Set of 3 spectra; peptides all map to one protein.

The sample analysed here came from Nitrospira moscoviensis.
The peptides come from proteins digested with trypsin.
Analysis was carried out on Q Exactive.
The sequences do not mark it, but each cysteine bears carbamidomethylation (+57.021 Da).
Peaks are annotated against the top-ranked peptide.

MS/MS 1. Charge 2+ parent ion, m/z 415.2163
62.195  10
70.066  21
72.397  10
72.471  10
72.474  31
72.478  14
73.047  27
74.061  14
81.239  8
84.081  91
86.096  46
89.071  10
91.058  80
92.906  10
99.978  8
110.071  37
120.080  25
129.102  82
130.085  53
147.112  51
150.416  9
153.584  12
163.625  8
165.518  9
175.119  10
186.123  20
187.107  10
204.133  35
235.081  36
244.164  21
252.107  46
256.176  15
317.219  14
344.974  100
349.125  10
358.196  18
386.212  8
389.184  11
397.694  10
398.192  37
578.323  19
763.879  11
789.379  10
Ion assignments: 147.112 y1, 204.133 y2, 317.219 y3, 578.323 y6, 358.196 y7++, 252.107 b2, 129.102 y1-H2O, 130.085 y1-NH3, 186.123 y2-H2O, 187.107 y2-NH3, 235.081 b2-NH3, 349.125 b4-NH3, 84.081 imm. K-NH3, 86.096 imm. L/I, 110.071 imm. H, 120.080 imm. F
Sequence: NHGGFLGK
Posterior probability: 0.99

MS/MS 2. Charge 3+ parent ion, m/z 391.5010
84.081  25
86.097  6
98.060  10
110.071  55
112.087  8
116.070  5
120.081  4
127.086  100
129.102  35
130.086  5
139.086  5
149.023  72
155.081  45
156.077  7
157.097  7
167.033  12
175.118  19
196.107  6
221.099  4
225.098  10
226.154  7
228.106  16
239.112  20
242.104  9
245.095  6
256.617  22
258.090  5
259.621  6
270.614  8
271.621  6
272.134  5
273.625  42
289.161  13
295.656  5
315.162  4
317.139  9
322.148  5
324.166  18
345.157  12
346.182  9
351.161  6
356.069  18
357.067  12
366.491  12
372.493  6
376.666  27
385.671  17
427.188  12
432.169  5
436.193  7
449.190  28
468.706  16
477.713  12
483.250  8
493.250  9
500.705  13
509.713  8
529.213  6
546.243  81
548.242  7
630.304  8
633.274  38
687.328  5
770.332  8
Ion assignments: 175.118 y1, 289.161 y2, 449.190 y3, 225.098 y3++, 546.243 y4, 273.625 y4++, 633.274 y5, 317.139 y5++, 770.332 y6, 385.671 y6++, 436.193 y7++, 509.713 y8++, 372.493 y9+++, 155.081 b2, 270.614 b5++, 272.134 y2-NH3, 432.169 y3-NH3, 529.213 y4-NH3, 376.666 y6-H2O++, 427.188 y7-H2O++, 477.713 y8-CH4SO++, 500.705 y8-H2O++, 127.086 a2, 239.112 int. TH, 245.095 int. PM[Oxidation], 258.090 int. PC, 322.148 int. HSP, 110.071 imm. H, 112.087 imm. R-NH3
Sequence: GPM[Oxidation]THSPCNR
Posterior probability: 0.99

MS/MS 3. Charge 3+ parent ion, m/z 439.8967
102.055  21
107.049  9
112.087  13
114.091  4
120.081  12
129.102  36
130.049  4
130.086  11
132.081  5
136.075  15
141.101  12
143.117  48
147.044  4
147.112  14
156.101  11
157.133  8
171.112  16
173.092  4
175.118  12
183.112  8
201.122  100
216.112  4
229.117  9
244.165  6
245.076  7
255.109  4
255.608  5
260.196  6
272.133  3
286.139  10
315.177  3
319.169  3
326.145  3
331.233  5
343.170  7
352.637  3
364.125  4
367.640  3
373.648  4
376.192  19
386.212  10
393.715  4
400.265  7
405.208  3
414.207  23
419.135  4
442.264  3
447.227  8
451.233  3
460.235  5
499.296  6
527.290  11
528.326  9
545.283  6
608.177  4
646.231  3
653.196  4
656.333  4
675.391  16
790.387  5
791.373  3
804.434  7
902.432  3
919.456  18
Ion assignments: 147.112 y1, 244.165 y2, 400.265 y3, 528.326 y4, 675.391 y5, 804.434 y6, 919.456 y7, 460.235 y7++, 545.283 y9++, 229.117 b2, 286.139 b3, 129.102 y1-H2O, 130.086 y1-NH3, 393.715 y6-H2O++, 902.432 y7-NH3, 451.233 y7-H2O++, 201.122 a2, 102.055 imm. E, 112.087 imm. R-NH3, 120.081 imm. F
Sequence: DIGLDEFQRPK
Posterior probability: 0.99

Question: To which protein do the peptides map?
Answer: Putative NiFe hydrogenase small subunit (hupS, A0A088NA13).

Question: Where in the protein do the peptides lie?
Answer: NHGGFLGK (138-145), DIGLDEFQRPK (182-192), GPMTHSPCNR (233-242).

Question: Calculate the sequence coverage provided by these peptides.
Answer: Together they cover 29 out of 320 residues (9%).